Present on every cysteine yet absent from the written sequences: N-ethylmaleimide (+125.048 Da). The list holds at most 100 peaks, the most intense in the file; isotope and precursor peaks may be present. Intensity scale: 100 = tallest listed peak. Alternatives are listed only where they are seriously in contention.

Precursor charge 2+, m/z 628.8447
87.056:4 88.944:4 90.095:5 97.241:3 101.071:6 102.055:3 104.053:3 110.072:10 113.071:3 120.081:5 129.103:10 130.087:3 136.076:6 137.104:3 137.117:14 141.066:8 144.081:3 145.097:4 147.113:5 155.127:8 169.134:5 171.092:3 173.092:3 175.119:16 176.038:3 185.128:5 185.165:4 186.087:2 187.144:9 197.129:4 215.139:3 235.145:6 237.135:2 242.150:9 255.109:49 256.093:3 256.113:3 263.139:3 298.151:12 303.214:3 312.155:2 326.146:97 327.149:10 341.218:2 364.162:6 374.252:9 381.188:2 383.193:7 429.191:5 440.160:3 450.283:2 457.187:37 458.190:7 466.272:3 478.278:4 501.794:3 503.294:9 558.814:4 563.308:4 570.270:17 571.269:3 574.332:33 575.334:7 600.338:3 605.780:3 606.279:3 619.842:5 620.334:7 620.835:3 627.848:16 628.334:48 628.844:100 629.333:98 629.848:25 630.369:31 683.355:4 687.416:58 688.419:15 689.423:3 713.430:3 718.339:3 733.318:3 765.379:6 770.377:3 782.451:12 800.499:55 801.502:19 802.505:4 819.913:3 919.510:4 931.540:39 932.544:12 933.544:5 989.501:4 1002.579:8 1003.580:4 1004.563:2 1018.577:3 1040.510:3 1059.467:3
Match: [+26.0157]-GGNAMIIAEAKR - 0.85; alternatively something unlisted - 0.15
Precursor error: +3.3 ppm
Intensity explained: 61%
Backbone bonds with an ion: 10 of 11
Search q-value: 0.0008
Precursor neutral mass: 1255.675 Da
Peak assignments:
87.056: imm N
102.055: imm E
104.053: imm M
113.071: a2
141.066: b2
175.119: y1
185.128: IA internal
186.087: NA internal
255.109: b3
256.113: b3 isotope
298.151: a4
303.214: y2
326.146: b4
327.149: b4 isotope
374.252: y3
429.191: a5
440.160: b5-NH3
457.187: b5
458.190: b5 isotope
466.272: y8++
501.794: y9++
503.294: y4
558.814: y10++
570.270: b6
571.269: b6 isotope
574.332: y5
575.334: y5 isotope
619.842: prec-H2O++
620.334: prec-NH3++
620.835: prec-NH3++ isotope
628.844: prec++
683.355: b7
687.416: y6
688.419: y6 isotope
689.423: y6 2nd isotope
800.499: y7
801.502: y7 isotope
802.505: y7 2nd isotope
931.540: y8
932.544: y8 isotope
933.544: y8 2nd isotope
1002.579: y9
1003.580: y9 isotope

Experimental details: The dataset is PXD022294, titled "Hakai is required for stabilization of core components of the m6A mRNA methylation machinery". The sample is from Drosophila melanogaster. Sample conditions: strain: S2R+; material: cells; silac mix: Hakai knockdown (heavy) vs lacZ control knockdown (light), forward. Digestion of the proteins employed trypsin. Which instrument and fragmentation? Q Exactive Plus and HCD.